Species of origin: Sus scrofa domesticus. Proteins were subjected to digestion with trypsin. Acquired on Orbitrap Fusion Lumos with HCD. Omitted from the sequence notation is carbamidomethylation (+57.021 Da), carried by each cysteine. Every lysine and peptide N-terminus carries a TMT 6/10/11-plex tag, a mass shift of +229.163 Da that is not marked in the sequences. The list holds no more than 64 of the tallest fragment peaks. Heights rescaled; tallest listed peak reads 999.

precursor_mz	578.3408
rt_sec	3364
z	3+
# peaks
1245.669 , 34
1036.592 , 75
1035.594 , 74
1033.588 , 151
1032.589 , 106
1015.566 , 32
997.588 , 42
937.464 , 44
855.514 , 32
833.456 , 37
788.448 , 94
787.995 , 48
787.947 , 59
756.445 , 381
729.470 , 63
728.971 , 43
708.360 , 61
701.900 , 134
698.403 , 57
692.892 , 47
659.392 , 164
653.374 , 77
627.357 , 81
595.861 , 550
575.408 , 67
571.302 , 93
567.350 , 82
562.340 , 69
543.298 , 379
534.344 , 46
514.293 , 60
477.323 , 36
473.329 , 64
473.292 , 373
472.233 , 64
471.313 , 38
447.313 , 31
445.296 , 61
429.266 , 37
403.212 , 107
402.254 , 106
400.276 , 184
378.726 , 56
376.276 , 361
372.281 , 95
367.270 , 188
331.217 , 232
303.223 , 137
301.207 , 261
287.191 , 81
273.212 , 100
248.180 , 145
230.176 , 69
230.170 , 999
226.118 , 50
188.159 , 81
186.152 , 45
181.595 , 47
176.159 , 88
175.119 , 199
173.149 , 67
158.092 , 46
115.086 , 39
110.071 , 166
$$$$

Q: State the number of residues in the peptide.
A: 10 amino acid residues.

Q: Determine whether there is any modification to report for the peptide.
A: Yes, modified as follows: deamidation on N3.

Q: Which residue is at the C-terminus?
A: Lysine (K)

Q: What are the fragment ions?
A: y1 at 376.276 | y2^2 at 367.270 | y6^2 at 567.350 | y7^2 at 595.861 | y8^2 at 653.374 | y9^2 at 701.900 | b1 at 331.217 | b3 at 543.298 | y9-H2O^2 at 692.892 | a1 at 303.223 | a2 at 400.276 | tag ion at 230.170

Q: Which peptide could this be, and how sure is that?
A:
- TPN(+0.98)GPSTDKK, 99%

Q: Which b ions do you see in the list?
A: b1 and b3.

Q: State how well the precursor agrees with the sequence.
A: We calculate m/z 578.3398, so the error is +1.7 ppm.

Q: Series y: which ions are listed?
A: y1, y2, y6, y7, y8 and y9.

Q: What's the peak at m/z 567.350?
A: m/z 567.350, ion y6^2, the last 6 residues (PSTDKK), charge 2+.